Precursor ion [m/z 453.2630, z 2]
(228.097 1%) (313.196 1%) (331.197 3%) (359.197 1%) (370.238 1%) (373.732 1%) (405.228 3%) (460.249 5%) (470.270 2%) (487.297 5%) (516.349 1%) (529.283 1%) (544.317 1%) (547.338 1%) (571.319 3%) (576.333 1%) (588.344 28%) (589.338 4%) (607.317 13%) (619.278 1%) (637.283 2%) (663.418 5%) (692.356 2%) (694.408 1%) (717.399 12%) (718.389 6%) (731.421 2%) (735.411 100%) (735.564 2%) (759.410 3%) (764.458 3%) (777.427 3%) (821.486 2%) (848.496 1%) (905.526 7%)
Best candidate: GIFTRPSK
Est. probability: 99%
Next best: -
Modified residues: none; Chemical formula: C41H68N12O11; Error: -1.8 ppm; Explained intensity: 72%; Cleavages seen: 6 of 7; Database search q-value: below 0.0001
Explained peaks: 331.197 is y3, 487.297 is y4, 588.344 is y5, 735.411 is y6, 848.496 is y7, 759.410 is b7, 470.270 is y4-NH3, 571.319 is y5-NH3, 717.399 is y6-H2O, 718.389 is y6-NH3, 731.421 is a7

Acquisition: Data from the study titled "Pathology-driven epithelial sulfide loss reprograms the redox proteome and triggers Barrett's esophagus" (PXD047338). The sample was sourced from Homo sapiens. Recorded for this sample: material: esophageal biopsy. Digestion protease: trypsin. For these measurements the instrument was timsTOF Pro 2.